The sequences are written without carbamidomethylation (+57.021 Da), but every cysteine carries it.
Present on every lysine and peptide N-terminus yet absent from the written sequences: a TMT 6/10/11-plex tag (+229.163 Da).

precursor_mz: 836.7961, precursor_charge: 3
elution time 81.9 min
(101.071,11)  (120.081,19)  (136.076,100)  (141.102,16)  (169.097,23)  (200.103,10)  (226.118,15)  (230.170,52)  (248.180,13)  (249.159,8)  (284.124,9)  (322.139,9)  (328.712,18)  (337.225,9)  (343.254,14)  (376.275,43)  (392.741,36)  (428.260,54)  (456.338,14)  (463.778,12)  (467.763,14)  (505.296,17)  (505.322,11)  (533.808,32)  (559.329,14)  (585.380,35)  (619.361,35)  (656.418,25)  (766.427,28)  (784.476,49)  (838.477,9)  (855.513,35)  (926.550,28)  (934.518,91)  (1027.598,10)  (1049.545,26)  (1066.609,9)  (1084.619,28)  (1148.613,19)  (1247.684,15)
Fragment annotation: 376.275 (y1 +K) | 505.322 (y2 +E) | 619.361 (y3 +N) | 766.427 (y4 +F) | 934.518 (y6 +PA) | 467.763 (y6++) | 1049.545 (y7 +D) | 1148.613 (y8 +V) | 343.254 (b1 +L) | 456.338 (b2 +L) | 585.380 (b3 +E) | 656.418 (b4 +A) | 784.476 (b5 +Q) | 855.513 (b6 +A) | 926.550 (b7 +A) | 1027.598 (b8 +T) | 1084.619 (b9 +G) | 1247.684 (b10 +Y) | 1066.609 (b9-H2O) | 141.102 (internal-PA-CO) | 169.097 (internal-PA) | 200.103 (internal-AQ) | 284.124 (internal-DPA) | 322.139 (internal-TGY) | 101.071 (immonium Q) | 120.081 (immonium F) | 136.076 (immonium Y) | 230.170 (tag ion)
Best candidate: LLEAQAATGYIVDPAFNEK
Certainty: very high
Modifications: only the fixed ones
Elemental formula: C109[13C]8H184N24[15N]2O34
Monoisotopic mass: 2507.3677 Da
Precursor mass error: -0.5 ppm
Cleavages seen: 17 of 18
Species: Oreochromis niloticus
Order taken from the database: P14-A15

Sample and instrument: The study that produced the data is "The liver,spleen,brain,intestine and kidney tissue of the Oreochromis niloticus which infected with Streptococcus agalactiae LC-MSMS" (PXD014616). The sample was sourced from Oreochromis niloticus niloticus. Recorded for this sample: fraction: 10. The proteins were cleaved with trypsin. MS2 spectra: HCD, acquired on Q Exactive.